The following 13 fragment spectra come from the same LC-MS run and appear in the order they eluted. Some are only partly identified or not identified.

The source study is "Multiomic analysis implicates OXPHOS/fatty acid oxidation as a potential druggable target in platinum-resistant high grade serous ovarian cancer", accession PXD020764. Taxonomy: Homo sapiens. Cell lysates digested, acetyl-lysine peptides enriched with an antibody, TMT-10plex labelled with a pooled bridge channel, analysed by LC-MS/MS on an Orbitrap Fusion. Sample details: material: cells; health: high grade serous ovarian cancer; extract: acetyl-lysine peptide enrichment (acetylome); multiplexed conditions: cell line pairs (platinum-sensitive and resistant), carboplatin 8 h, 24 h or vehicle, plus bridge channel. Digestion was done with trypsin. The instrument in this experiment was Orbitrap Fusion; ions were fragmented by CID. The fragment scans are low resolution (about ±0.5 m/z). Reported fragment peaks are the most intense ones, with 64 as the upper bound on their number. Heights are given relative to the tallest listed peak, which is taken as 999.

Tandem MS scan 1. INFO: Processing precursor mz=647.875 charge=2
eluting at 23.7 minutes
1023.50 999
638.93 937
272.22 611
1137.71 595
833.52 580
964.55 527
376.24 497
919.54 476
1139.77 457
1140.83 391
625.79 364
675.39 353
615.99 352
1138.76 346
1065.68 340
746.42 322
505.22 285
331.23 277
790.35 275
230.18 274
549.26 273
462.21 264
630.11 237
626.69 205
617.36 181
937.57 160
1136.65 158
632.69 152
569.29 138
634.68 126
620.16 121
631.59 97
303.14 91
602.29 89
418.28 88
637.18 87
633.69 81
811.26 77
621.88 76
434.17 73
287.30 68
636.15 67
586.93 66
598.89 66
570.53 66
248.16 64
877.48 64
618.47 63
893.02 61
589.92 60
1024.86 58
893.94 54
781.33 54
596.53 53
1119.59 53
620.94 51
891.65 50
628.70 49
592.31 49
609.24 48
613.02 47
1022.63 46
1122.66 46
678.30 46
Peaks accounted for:
376.24 y1+
505.22 y2+
675.39 y3+
746.42 y4+
833.52 y5+
964.55 y6+
331.23 b1+
462.21 b2+
549.26 b3+
620.16 b4+
790.35 b5+
919.54 b6+
602.29 b4-H2O+
303.14 a1+
434.17 a2+
592.31 a4+
638.93 precursor-H2O++
Peptide call: [+229.1629]-TMSAK[+42.0106]EK[+229.1629] 0.99

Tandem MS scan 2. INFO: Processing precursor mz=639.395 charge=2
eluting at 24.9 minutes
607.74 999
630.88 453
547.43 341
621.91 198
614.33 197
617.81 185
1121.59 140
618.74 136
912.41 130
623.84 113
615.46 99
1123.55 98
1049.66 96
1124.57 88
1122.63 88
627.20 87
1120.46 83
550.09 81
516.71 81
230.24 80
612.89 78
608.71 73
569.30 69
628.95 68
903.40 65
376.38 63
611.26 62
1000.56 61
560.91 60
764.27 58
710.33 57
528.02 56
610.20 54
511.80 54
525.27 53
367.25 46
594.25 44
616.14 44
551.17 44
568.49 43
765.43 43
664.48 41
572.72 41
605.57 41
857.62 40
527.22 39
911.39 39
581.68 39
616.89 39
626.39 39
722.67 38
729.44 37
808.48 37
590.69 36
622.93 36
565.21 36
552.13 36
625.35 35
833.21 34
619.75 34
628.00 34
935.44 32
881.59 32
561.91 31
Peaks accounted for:
376.38 y1+
550.09 y3+
710.33 b4-H2O+
630.88 precursor-H2O++
Peptide call: [+229.1629]-NTK[+42.0106]LSSK[+229.1629] 0.90

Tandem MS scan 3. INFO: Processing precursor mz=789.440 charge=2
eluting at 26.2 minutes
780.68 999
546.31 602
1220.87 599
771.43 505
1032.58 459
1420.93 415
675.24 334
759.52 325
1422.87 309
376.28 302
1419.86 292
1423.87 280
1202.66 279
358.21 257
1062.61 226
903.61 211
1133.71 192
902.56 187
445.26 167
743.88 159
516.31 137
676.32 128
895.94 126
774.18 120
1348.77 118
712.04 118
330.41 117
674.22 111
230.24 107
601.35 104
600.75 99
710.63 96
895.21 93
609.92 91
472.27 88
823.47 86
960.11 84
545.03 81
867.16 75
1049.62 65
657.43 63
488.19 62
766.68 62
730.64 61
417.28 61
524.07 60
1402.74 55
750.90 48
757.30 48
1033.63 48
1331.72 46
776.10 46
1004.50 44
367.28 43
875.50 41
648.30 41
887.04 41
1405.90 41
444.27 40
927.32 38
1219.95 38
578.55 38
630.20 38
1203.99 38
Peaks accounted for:
376.28 y1+
546.31 y2+
675.24 y3+
902.56 y5+
1062.61 y6+
1133.71 y7+
1220.87 y8+
358.21 b1+
445.26 b2+
516.31 b3+
903.61 b6+
1032.58 b7+
1202.66 b8+
657.43 y3-H2O+
417.28 a2+
488.19 a3+
648.30 a4+
875.50 a6+
1004.50 a7+
780.68 precursor-H2O++
1033.63 b7+ isotope
Peptide call: [+229.1629]-QSAC[+57.0215]NLEK[+42.0106]K[+229.1629] 0.99

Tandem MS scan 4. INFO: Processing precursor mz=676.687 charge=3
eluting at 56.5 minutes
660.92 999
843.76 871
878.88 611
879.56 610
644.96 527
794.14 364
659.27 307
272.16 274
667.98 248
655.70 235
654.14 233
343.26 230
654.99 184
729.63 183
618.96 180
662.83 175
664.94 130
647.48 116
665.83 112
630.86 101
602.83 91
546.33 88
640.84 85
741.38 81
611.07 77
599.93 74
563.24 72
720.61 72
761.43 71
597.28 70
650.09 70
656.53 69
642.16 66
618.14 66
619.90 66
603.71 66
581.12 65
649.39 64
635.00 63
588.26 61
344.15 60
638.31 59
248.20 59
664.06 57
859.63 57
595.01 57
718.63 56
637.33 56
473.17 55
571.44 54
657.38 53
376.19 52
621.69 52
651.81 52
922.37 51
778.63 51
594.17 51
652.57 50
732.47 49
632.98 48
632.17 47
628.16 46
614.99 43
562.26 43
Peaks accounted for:
272.16 y2+
343.26 y3+
571.44 y5+
741.38 y6+
588.26 b4+
729.63 b12++
794.14 b13++
843.76 b14++
878.88 b15++
Peptide call: [+229.1629]-EAGTPSLDSEAK[+42.0106]EVAPR 0.90

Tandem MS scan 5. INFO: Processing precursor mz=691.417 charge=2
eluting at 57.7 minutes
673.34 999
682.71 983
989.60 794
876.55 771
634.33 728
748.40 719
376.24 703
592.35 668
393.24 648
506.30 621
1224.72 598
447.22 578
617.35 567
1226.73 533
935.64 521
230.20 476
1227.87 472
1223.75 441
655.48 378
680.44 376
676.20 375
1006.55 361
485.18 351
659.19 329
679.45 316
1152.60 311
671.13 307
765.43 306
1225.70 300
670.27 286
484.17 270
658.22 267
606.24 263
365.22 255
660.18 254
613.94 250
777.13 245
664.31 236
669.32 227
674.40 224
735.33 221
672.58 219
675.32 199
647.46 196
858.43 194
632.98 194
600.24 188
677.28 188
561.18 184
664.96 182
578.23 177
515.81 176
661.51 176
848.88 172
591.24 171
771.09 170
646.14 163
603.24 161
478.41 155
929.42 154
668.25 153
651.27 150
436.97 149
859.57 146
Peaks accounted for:
376.24 y1+
447.22 y2+
748.40 y4+
876.55 y5+
989.60 y6+
393.24 b1+
506.30 b2+
634.33 b3+
765.43 b4+
935.64 b5+
1006.55 b6+
365.22 a1+
478.41 a2+
606.24 a3+
617.35 y3+ or b3-NH3+
682.71 precursor-H2O++
Peptide call: [+229.1629]-YLQMK[+42.0106]AK[+229.1629] 0.99

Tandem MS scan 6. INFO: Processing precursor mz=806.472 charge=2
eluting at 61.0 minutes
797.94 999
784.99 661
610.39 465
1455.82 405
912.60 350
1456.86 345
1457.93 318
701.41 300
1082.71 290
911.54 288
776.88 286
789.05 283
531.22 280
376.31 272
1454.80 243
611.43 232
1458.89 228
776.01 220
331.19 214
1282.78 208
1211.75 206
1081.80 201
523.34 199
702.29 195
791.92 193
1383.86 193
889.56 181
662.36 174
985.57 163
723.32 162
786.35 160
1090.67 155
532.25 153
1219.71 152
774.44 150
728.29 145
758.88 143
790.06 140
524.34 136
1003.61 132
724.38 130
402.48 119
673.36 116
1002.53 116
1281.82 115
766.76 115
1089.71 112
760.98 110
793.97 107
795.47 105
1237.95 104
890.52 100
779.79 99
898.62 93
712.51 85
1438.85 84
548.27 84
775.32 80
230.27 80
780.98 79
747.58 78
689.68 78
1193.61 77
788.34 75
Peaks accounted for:
376.31 y1+
523.34 y2+
610.39 y3+
723.32 y4+
911.54 y6+
1081.80 y7+
1281.82 y9+
331.19 b1+
531.22 b3+
701.41 b4+
889.56 b6+
1002.53 b7+
1089.71 b8+
1193.61 y8-NH3+
985.57 b7-NH3+
1219.71 b9-NH3+
673.36 a4+
774.44 a5+
797.94 precursor-H2O++
611.43 y3+ isotope
890.52 b6+ isotope
Peptide call: [+229.1629]-TAEK[+42.0106]TSLSFK[+229.1629] 0.99

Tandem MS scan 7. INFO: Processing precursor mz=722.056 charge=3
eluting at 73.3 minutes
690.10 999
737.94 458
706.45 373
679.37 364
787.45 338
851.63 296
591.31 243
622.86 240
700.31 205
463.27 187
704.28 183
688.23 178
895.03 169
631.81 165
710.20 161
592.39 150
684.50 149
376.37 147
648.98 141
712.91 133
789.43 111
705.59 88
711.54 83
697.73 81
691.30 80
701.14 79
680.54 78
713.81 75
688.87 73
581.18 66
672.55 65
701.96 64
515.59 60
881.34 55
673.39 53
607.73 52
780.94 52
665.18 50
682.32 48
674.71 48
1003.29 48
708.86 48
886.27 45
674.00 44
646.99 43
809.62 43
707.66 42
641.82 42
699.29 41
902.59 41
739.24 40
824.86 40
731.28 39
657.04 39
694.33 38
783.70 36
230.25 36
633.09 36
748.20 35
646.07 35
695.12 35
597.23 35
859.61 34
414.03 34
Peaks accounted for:
376.37 y1+
463.27 y2+
591.31 y3+
789.43 y5+
902.59 y6+
581.18 b7++
631.81 b8++
688.23 b9++
737.94 b10++
787.45 b11++
851.63 b12++
895.03 b13++
622.86 b8-H2O++
679.37 b9-H2O++
Peptide call: [+229.1629]-YYSSHYMTLVVQSK[+229.1629] 0.99

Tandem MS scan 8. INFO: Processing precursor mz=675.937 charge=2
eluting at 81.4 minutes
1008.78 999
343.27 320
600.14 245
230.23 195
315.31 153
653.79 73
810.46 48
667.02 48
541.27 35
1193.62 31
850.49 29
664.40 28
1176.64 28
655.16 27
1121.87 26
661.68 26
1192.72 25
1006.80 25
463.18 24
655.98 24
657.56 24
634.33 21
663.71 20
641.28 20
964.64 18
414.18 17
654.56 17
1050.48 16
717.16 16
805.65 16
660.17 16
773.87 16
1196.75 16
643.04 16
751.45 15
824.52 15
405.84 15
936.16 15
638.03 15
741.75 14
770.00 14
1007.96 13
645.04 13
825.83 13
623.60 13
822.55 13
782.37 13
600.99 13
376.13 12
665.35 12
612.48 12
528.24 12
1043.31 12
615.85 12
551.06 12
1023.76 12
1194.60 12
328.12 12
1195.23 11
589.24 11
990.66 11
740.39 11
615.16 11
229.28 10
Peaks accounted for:
600.14 y5+
810.46 y7+
1008.78 y9+
343.27 b1+
541.27 b3+
850.49 b6+
1006.80 b8+
1176.64 b9+
315.31 a1+
667.02 precursor-H2O++
600.99 y5+ isotope
1007.96 b8+ isotope
Peptide call: [+229.1629]-IPTPIVGVK[+42.0106]R 0.98

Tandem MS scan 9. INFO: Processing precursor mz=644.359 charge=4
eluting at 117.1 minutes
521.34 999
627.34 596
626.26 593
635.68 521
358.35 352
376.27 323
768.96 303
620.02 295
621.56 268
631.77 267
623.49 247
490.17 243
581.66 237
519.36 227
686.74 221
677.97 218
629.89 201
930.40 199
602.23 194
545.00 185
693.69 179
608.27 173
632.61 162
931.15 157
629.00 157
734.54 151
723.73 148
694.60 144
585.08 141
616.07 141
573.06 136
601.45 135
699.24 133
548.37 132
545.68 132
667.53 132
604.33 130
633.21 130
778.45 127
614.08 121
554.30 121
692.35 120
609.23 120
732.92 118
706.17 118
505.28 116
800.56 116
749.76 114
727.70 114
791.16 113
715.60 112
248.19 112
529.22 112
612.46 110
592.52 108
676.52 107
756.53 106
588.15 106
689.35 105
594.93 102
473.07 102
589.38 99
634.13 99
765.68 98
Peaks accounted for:
376.27 y1+
490.17 y2+
715.60 y4+
626.26 y13+++
358.35 y1-H2O+ or y4++
602.23 b8++ or y8++
Peptide call: [+229.1629]-DQLIYNLLK[+42.0106]EEQTPQNK[+229.1629] 0.90

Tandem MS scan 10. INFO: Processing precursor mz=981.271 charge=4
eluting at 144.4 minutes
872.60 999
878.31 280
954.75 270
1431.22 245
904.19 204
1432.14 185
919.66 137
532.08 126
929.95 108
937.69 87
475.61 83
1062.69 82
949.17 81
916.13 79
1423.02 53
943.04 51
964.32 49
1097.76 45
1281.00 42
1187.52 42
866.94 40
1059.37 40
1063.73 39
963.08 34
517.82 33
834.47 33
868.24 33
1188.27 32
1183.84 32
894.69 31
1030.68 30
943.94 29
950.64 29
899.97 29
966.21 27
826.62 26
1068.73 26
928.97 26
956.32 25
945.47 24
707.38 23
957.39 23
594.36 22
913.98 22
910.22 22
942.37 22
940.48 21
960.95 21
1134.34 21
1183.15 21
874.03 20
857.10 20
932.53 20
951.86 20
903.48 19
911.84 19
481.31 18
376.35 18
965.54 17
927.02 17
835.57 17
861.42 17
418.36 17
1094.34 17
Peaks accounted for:
834.47 y5+
1431.22 y23++
481.31 b2+
594.36 b3+
707.38 b4+
475.61 b6++
1062.69 b7+
532.08 b7++
937.69 b23-H2O+++
1063.73 b7+ isotope
Peptide call: [+229.1629]-NHLIQNIPGFWGQAFQNHPQLASFLNSQEK[+229.1629] 0.90

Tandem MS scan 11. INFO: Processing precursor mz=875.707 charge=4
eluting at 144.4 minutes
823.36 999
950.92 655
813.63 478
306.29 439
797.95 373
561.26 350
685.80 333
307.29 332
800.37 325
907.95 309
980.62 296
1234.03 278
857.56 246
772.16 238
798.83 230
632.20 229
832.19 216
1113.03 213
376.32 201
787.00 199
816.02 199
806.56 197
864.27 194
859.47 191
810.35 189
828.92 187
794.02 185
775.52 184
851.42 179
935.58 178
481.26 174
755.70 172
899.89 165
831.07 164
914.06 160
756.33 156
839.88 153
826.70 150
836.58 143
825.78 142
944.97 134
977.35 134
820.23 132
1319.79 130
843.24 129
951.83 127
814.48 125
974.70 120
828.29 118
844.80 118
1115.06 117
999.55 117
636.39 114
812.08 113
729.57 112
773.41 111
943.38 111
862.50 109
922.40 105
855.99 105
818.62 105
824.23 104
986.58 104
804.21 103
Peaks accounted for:
376.32 y1+
561.26 y3+
632.20 y4+
862.50 y6+
816.02 y13++
851.42 y14++
922.40 y16++
950.92 y17++
986.58 y18++
1115.06 y21++
943.38 b7+
685.80 b11++
800.37 b14++
828.92 b15++
864.27 b16++
899.89 b17++
935.58 b18++
999.55 b19++
1113.03 b21++
1319.79 b25++
Peptide call: [+229.1629]-QQVEGTAQEAVSAAGAAAQQVVDQATEAGQK[+229.1629] 0.90

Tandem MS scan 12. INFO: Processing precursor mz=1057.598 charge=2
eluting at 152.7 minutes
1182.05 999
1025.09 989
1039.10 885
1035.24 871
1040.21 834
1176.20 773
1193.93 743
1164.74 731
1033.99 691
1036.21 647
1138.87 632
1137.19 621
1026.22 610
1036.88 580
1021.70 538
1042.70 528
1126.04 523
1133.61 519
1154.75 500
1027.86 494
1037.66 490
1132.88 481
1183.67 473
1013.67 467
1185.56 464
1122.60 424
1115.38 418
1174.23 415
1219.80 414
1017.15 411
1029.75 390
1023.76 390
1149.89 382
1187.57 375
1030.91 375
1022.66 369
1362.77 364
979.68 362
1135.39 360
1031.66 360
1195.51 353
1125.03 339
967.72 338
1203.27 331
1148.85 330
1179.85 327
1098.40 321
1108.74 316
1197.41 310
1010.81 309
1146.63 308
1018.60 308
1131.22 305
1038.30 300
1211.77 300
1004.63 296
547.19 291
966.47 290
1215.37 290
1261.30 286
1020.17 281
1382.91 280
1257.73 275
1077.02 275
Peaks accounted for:
966.47 y6+
547.19 b3+
Peptide call: [+229.1629]-FVAWMNGLSVYQIK[+229.1629] 0.60

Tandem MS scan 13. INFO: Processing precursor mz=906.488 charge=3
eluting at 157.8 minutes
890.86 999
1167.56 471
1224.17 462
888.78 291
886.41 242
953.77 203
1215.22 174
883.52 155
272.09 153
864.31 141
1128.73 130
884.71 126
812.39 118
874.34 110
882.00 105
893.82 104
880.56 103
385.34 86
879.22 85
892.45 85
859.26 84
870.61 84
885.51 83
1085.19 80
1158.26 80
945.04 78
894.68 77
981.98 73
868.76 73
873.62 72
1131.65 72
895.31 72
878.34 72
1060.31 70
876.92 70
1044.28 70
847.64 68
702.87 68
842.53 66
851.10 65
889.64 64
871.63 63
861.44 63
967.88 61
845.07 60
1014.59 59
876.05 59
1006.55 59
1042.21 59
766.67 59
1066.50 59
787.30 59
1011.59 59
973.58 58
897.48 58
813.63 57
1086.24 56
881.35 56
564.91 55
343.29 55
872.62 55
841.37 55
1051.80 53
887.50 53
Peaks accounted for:
272.09 y2+
385.34 y3+
812.39 y8+
883.52 y9+
1011.59 y10+
343.29 b1+
1128.73 b8+
953.77 b16++
1131.65 b20++
1167.56 b21++
1158.26 b21-H2O++
Peptide call: [+229.1629]-IPISIEFVFESGSAQAGGNQALPR 0.90